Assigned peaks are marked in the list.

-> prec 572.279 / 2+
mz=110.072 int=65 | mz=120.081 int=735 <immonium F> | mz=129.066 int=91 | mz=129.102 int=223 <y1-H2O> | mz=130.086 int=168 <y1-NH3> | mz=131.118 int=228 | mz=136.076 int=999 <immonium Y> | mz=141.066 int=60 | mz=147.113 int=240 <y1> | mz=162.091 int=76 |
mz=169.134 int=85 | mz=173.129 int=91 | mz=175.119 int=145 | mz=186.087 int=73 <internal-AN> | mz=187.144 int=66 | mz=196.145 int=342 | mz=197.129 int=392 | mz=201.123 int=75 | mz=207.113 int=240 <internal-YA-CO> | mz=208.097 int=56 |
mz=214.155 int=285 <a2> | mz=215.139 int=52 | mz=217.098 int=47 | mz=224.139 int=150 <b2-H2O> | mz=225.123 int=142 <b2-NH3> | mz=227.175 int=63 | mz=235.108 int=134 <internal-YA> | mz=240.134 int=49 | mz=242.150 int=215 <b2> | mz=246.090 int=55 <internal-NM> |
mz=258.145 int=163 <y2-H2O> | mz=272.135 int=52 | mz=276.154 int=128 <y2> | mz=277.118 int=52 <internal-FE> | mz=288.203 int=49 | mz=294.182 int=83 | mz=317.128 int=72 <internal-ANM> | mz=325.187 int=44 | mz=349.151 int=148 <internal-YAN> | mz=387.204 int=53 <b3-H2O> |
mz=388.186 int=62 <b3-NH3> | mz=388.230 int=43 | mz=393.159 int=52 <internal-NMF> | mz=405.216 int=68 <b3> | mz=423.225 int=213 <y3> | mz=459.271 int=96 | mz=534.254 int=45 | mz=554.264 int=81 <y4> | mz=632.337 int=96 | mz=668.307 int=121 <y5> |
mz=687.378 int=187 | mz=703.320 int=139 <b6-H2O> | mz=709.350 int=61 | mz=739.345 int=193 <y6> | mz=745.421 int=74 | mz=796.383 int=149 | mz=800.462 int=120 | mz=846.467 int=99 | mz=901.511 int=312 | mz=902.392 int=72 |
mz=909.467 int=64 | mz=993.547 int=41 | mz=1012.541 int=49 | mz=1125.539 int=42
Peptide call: QLYANMFEK, 0.99
Modifications: none; Elemental formula: C52H78N12O15S; Calculated mass: 1142.5430 Da; Matched intensity: 58%; From protein: peptidylprolyl isomerase (LOC118269798, A0A2H1W3B0); Residues: 400-408; Order taken from the database: Q1-L2

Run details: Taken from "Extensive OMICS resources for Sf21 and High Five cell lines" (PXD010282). Species in the dataset: Spodoptera frugiperda and Trichoplusia ni. Experimental condition: strain: Sf21; material: cells; extract: tryptic peptides, high pH reversed-phase prefractionated; method: MaxQuant Andromeda peak list, HCD FTMS. Proteins were digested with trypsin. The software merged each recognised isotope cluster into one peak at charge 1.